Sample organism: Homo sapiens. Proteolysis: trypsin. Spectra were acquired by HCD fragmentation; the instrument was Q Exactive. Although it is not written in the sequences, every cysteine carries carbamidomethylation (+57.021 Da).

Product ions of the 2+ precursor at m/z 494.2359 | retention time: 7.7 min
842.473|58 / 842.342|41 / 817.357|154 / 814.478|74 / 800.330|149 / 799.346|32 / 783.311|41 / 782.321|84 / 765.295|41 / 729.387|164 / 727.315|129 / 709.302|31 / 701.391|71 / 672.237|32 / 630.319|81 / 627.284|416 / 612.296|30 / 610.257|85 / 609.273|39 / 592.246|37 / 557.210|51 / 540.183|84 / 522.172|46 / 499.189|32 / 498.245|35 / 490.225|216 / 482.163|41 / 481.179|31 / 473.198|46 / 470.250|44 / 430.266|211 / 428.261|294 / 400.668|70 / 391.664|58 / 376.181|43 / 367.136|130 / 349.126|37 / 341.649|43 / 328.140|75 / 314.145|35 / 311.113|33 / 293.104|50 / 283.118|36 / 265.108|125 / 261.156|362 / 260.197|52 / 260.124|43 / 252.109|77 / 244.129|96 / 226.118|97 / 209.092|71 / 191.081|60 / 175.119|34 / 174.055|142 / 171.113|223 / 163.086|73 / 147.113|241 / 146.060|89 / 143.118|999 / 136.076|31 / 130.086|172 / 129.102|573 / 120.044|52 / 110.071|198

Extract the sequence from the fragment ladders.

In neutral form, the 2+ precursor at m/z 494.2359 has a mass of 986.457 Da.

y series, read from the C-terminus, beginning at water plus a proton (19.018):
y1 147.113: +128.095 = K
y2 261.156: +114.043 = N
y3 376.181: +115.025 = D
y4 490.225: +114.044 = N
y5 627.284: +137.059 = H
y6 817.357: +190.073 = W(+3.99)
The whole peptide (MH+) lies 170.11 above the last y ion, matching a gap consistent with A + V, or G + L/I

The b ladder begins at 1.007 (a proton) and is read from the N-terminus:
b2 171.113: +170.106 = a gap consistent with A + V, or G + L/I
b(n) 498.245: +327.132 = a gap, left open
b(n) 727.315: +229.070 = a gap consistent with D + N
Subtract the last b ion from the whole peptide (MH+, less water): 242.14 = a gap consistent with E + L/I, or K + N

What the steps support is {170.106}W[Trp->Kynurenin]HNDNK; they leave the rest open.

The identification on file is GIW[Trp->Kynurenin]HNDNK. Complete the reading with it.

- GI: calculated 170.106, observed 170.106
The whole peptide comes to 986.457 Da, against 986.457 measured.

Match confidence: fairly confident, 90%
What each peak is:
y1	147.11
y2	261.16
y3	376.18
y4	490.23
y5	627.28
y5++	314.15
y6	817.36
b2	171.11
b4	498.25
b6	727.32
y1-H2O	129.10
y1-NH3	130.09
y2-NH3	244.13
y4-NH3	473.20
y5-H2O	609.27
y5-NH3	610.26
y6-H2O	799.35
y6-NH3	800.33
y6-NH3++	400.67
b6-H2O	709.30
a2	143.12
a4	470.25
internal HN	252.11
internal W[Trp->Kynurenin]H	328.14
internal HND	367.14
internal HNDN	481.18
internal W[Trp->Kynurenin]HND	557.21
H immonium	110.07